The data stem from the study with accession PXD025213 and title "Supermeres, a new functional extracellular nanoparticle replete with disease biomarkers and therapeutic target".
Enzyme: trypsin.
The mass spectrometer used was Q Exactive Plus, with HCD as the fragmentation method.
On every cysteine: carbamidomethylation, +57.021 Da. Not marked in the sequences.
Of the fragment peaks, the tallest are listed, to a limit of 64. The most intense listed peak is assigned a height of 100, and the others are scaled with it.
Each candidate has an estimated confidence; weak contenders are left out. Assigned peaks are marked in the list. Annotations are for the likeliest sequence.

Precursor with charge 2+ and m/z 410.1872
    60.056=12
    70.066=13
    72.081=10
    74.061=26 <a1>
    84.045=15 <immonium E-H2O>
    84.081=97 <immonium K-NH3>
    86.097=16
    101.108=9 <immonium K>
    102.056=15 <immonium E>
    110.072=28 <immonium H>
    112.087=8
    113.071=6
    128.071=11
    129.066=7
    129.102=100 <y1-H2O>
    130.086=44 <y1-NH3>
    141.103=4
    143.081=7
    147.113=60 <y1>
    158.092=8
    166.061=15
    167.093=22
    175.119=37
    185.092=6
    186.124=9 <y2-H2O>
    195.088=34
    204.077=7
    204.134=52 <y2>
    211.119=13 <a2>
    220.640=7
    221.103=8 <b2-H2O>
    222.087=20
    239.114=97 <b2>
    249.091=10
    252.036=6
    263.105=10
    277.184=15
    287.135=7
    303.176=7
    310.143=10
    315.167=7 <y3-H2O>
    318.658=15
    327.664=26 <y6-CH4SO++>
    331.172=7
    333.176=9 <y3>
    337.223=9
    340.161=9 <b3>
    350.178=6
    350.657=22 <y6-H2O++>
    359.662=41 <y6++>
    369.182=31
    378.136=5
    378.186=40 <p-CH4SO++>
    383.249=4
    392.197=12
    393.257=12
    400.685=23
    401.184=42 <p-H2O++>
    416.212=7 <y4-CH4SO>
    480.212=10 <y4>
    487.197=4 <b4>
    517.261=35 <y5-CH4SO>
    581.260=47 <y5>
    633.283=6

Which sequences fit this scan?
THTM[+15.9949]EGK
Chance of being right: 0.99
Not ruled out: n/a